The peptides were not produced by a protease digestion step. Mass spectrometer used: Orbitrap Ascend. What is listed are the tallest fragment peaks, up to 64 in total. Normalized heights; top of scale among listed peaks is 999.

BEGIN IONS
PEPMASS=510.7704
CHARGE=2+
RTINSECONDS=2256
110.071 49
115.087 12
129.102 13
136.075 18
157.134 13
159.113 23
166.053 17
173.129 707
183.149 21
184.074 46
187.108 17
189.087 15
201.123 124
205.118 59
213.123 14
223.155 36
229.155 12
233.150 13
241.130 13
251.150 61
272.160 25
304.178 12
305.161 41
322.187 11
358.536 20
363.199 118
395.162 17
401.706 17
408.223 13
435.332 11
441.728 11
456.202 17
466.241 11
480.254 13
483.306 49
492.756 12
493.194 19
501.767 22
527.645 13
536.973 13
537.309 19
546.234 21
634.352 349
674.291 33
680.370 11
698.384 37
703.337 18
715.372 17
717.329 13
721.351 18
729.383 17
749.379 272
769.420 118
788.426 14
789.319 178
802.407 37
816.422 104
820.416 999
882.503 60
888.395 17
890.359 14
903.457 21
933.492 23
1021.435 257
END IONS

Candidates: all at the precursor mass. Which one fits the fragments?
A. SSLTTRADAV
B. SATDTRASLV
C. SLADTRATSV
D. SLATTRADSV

The peptide is SLADTRATSV (C).

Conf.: confident
What each peak is:
205.118,y2+
634.352,y6+
749.379,y7+
820.416,y8+
933.492,y9+
201.123,b2+
272.160,b3+
715.372,b7+
816.422,b8+
903.457,b9+
187.108,y2-H2O+
802.407,y8-H2O+
401.706,y8-H2O++
173.129,a2+
788.426,a8+
501.767,p-H2O++
189.087,int(TS)
Likely co-fragmented peptide: HLAPRTPEV/2 at m/z 510.29, with b2+ 251.150, b3+ 322.187, y6+ 698.384, y7+ 769.420, y8+ 882.503